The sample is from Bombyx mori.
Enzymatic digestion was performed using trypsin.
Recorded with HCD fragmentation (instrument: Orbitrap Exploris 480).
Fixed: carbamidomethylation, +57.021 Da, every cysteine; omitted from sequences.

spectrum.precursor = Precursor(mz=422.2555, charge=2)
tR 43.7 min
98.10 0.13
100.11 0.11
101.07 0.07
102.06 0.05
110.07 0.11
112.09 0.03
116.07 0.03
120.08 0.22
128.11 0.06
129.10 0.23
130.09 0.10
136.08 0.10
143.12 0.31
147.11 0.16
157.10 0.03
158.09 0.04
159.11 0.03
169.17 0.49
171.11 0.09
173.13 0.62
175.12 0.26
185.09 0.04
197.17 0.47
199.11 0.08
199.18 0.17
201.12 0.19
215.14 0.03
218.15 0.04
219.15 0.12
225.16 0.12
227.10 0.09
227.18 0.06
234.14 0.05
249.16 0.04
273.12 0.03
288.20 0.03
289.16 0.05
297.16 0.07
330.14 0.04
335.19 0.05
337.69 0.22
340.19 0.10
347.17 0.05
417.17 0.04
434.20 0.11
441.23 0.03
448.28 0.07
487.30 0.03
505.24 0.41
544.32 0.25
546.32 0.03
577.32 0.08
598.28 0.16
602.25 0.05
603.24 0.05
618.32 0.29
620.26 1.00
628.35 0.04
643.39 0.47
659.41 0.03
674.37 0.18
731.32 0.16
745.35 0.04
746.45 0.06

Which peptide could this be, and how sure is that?
TVVGIQAR - confident, 98%

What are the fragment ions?
imm. Q 101.07, imm. R-NH3 112.09, y1-NH3+ 158.09, a2+ 173.13, y1+ 175.12, b2+ 201.12, y4+ 487.30, y5+ 544.32, y6+ 643.39

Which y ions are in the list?
y1, y4, y5 and y6.